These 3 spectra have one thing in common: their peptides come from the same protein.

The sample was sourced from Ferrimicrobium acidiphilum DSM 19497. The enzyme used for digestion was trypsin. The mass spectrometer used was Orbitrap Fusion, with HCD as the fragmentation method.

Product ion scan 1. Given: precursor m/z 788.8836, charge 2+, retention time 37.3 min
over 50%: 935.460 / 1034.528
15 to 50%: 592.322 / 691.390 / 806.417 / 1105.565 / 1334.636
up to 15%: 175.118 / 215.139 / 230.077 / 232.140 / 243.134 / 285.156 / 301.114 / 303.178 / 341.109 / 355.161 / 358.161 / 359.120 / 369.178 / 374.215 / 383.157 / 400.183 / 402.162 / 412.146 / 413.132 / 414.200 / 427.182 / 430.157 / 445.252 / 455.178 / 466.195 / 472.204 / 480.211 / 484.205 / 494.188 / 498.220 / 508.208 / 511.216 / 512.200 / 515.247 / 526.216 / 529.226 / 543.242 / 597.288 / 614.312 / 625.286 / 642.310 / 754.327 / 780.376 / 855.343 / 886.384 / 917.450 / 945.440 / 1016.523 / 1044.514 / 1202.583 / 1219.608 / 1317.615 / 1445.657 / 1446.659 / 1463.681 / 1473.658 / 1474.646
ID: IEDNAVEDVFAAAGR - almost certain, 99%
Ion assignments: [(175.118, "y1"), (215.139, "a2"), (230.077, "DN internal"), (232.140, "y2"), (243.134, "b2"), (285.156, "NAV internal"), (301.114, "DNA internal"), (303.178, "y3"), (341.109, "EDN-H2O internal"), (358.161, "b3"), (359.120, "EDN internal"), (374.215, "y4"), (400.183, "DNAV internal"), (414.200, "NAVE internal"), (430.157, "EDNA internal"), (445.252, "y5"), (455.178, "b4-NH3"), (472.204, "b4"), (515.247, "a5"), (526.216, "b5-NH3"), (543.242, "b5"), (592.322, "y6"), (614.312, "a6"), (625.286, "b6-NH3"), (642.310, "b6"), (691.390, "y7"), (754.327, "b7-NH3"), (780.376, "precursor-NH3++"), (806.417, "y8"), (886.384, "b8"), (917.450, "y9-H2O"), (935.460, "y9"), (1016.523, "y10-H2O"), (1034.528, "y10"), (1105.565, "y11"), (1202.583, "y12-NH3"), (1219.608, "y12"), (1317.615, "y13-NH3"), (1334.636, "y13"), (1445.657, "y14-H2O"), (1446.659, "y14-NH3"), (1463.681, "y14")]

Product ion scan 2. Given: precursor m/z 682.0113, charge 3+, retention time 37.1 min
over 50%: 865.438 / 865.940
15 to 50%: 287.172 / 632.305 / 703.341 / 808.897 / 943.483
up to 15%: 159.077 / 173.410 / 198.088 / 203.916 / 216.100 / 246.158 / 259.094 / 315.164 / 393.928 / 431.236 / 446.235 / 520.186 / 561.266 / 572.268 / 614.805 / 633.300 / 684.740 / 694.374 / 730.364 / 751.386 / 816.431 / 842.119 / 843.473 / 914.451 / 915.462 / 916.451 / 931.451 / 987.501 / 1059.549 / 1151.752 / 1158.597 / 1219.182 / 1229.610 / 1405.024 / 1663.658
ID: ASGVLDDEVVKDIAADAEAR - almost certain, 99%
Ion assignments: [(159.077, "b2"), (198.088, "b3-H2O"), (216.100, "b3"), (246.158, "y2"), (287.172, "a4"), (315.164, "b4"), (446.235, "y4"), (561.266, "y5"), (614.805, "b12++"), (632.305, "y6"), (703.341, "y7"), (751.386, "y14++"), (808.897, "y15++"), (816.431, "y8"), (865.438, "y16++"), (865.940, "y16++ M+1"), (931.451, "y9"), (943.483, "y18++"), (1059.549, "y10")]

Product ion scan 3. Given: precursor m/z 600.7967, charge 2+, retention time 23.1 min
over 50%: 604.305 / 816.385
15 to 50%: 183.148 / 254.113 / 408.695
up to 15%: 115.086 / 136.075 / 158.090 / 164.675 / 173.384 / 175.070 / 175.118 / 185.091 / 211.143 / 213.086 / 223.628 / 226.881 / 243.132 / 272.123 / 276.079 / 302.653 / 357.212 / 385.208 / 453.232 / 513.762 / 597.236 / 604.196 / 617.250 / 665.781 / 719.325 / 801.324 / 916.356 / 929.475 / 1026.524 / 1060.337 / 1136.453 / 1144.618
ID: SSPIPDPSSASR - almost certain, 99%
Ion assignments: [(158.090, "y1-NH3"), (175.070, "b2"), (175.118, "y1"), (183.148, "PI-CO internal"), (185.091, "SP internal"), (211.143, "PI internal"), (213.086, "PD internal"), (254.113, "b3-H2O"), (272.123, "b3"), (302.653, "y6++"), (357.212, "a4"), (385.208, "b4"), (408.695, "y8++"), (513.762, "y10++"), (604.305, "y6"), (719.325, "y7"), (816.385, "y8"), (929.475, "y9"), (1026.524, "y10")]

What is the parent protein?
Acetoin:2,6-dichlorophenolindophenol oxidoreductase subunit alpha (acoA1, A0A0D8FWC0).

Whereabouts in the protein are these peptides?
IEDNAVEDVFAAAGR (212-226), ASGVLDDEVVKDIAADAEAR (280-299), SSPIPDPSSASR (309-320).

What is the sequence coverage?
47/324 residues (15%).